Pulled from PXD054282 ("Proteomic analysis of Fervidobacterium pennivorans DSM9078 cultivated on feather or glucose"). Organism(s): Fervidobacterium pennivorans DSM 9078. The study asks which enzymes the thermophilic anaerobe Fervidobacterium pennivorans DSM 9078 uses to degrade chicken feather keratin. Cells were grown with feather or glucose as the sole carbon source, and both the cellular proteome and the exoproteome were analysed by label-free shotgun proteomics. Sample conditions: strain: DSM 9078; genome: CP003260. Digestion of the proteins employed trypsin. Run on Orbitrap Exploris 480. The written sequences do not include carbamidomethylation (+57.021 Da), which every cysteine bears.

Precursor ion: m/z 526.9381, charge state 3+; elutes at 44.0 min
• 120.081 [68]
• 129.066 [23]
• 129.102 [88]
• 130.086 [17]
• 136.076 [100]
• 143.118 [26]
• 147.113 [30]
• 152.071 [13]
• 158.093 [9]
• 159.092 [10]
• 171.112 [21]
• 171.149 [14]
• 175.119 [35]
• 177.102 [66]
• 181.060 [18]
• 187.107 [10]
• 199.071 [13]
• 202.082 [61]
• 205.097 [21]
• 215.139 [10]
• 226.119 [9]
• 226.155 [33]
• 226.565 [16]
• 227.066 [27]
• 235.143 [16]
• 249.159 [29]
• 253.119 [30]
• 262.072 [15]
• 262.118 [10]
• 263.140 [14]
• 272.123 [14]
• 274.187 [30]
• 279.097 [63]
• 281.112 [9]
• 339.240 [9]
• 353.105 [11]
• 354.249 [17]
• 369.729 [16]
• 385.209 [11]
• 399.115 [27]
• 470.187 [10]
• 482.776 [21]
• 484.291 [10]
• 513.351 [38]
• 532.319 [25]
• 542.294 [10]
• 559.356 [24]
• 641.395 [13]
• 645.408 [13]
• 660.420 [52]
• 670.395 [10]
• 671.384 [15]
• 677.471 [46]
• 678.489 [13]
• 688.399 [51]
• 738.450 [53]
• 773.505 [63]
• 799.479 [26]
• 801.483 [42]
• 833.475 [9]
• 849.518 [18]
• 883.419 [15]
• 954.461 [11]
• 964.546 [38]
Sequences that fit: {"EDGDVVYIEGNKIK": 0.90}
Molecular formula: C69H111N17O25; Theoretical neutral mass: 1577.7937 Da; Precursor mass error: -0.8 ppm; Matched intensity: 28%; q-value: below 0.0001; Protein: Glutamine--fructose-6-phosphate aminotransferase [isomerizing] (glmS, H9UCB6); Organism: Fervidobacterium pennivorans; Measured neutral mass: 1577.792 Da; Specificity: one end was not made by the enzyme
Labelled peaks:
136.076 Imm-Y
129.102 y1-H2O+
688.399 y6+
801.483 y7+
964.546 y8+
147.113 y1+
399.115 b4-H2O+
227.066 b2-H2O+
559.356 y5+
482.776 y8++
130.086 y1-NH3+
272.123 internal-GDV